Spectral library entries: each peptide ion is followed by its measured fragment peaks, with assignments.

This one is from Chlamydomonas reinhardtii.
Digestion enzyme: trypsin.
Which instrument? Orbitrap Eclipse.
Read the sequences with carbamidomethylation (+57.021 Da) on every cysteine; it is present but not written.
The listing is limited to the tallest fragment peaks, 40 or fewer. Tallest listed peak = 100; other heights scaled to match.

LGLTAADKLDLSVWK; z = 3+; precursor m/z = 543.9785
- (673.869 100) <y12^2>
- (758.922 98) <y14^2>
- (181.515 84)
- (623.345 50) <y11^2>
- (531.289 42)
- (303.178 34)
- (538.310 30) <prec-H2O^3 iso1>
- (747.404 30) <y6>
- (602.325 27)
- (181.520 25)
- (860.486 25) <y7>
- (537.975 25) <prec-H2O^3>
- (730.410 24) <y13^2>
- (171.113 23) <b2>
- (587.828 21) <y10^2>
- (159.091 21) <W immonium>
- (333.192 18) <y2>
- (915.444 16)
- (632.376 16) <y5>
- (1174.649 14) <y10>
- (418.205 13)
- (226.118 11)
- (325.187 10)
- (619.700 10)
- (305.891 10)
- (746.331 9)
- (1245.683 9) <y11>
- (360.082 9)
- (1970.751 9)
- (519.292 9) <y4>
- (1955.738 9)
- (897.426 9)
- (292.508 9)
- (279.249 8)
- (551.952 8)
- (639.608 8)
- (495.101 8)
- (197.128 8)
- (201.123 8) <internal-LS>
- (532.368 8)
Reliability: confident